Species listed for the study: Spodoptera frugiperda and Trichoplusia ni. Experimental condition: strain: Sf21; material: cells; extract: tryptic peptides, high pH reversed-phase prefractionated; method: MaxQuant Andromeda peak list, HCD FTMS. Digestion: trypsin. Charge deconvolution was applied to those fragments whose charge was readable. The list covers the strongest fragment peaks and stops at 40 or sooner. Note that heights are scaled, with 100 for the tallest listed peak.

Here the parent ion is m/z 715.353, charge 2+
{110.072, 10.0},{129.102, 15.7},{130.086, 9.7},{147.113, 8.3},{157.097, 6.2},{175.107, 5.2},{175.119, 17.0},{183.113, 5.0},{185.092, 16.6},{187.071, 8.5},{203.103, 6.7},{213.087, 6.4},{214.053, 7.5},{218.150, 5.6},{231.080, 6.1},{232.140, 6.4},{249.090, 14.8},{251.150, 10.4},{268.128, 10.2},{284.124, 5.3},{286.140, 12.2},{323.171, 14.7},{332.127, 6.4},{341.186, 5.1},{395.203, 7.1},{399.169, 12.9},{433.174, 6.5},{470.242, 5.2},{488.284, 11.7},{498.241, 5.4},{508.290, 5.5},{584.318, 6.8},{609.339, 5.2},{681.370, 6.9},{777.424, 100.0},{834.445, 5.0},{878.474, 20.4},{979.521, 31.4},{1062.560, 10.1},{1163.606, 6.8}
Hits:
1. TTTM[Oxidation]TTPATLYGR (99%)
Modifications: oxidation on M4
Theoretical neutral mass: 1428.6919 Da
Share of listed intensity explained: 60%
Protein match: Tropomodulin-1 isoform X1 (LOC118281560, A0A9R0DK05)
Position in protein: 44-56
Taxon: Spodoptera frugiperda
Neutral mass: 1428.691 Da
Order not shown by the fragments: T3-M4, P7-A8
Labelled peaks:
{110.072, 10.0} (unassigned),{129.102, 15.7} (unassigned),{130.086, 9.7} (unassigned),{147.113, 8.3} (unassigned),{157.097, 6.2} (unassigned),{175.107, 5.2} (a2),{175.119, 17.0} (y1),{183.113, 5.0} (unassigned),{185.092, 16.6} (b2-H2O),{187.071, 8.5} (unassigned),{203.103, 6.7} (b2),{213.087, 6.4} (unassigned),{214.053, 7.5} (unassigned),{218.150, 5.6} (unassigned),{231.080, 6.1} (int TM[Oxidation]-H2O),{232.140, 6.4} (y2),{249.090, 14.8} (int TM[Oxidation]),{251.150, 10.4} (unassigned),{268.128, 10.2} (unassigned),{284.124, 5.3} (unassigned),{286.140, 12.2} (b3-H2O),{323.171, 14.7} (unassigned),{332.127, 6.4} (unassigned),{341.186, 5.1} (unassigned),{395.203, 7.1} (y3),{399.169, 12.9} (unassigned),{433.174, 6.5} (b4-H2O),{470.242, 5.2} (unassigned),{488.284, 11.7} (unassigned),{498.241, 5.4} (unassigned),{508.290, 5.5} (y4),{584.318, 6.8} (unassigned),{609.339, 5.2} (y5),{681.370, 6.9} (unassigned),{777.424, 100.0} (y7),{834.445, 5.0} (unassigned),{878.474, 20.4} (y8),{979.521, 31.4} (y9),{1062.560, 10.1} (y10-CH4SO),{1163.606, 6.8} (y11-CH4SO)